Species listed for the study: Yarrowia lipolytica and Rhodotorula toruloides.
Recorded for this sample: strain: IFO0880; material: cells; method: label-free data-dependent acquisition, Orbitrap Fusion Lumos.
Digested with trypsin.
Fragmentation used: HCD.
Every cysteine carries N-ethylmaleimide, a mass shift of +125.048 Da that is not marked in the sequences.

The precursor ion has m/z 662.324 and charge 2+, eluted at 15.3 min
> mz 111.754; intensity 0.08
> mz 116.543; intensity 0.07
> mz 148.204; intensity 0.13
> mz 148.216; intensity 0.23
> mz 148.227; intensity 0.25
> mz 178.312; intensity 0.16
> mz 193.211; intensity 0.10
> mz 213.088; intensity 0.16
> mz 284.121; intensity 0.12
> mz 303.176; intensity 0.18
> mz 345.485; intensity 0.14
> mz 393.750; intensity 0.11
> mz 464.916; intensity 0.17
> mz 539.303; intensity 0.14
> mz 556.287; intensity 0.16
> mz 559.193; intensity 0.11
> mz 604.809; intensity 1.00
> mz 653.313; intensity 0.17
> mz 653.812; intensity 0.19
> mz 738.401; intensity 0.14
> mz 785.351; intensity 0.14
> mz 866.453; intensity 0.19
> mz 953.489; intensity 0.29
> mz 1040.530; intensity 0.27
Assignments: 604.809 is y12++, 953.489 is y9+, 1040.530 is y10+, 653.812 is parent-NH3++, 866.453 is y8+, 303.176 is y3+, 653.313 is parent-H2O++, 556.287 is y11++, 213.088 is b2+, 738.401 is y7+, 785.351 is b8+, 539.303 is y5+, 284.121 is b3+
Call: DPASSQQAHVAGR (confidence 0.99)
PTMs: none
Chemical formula: C53H86N20O20
Share of listed intensity explained: 67%
Cleavages seen: 8 of 12
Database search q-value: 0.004
Precursor neutral mass: 1322.633 Da
Termini: one end was not made by the enzyme
Residues whose order the peaks leave open: Q7-A8, H9-V10, A11-R13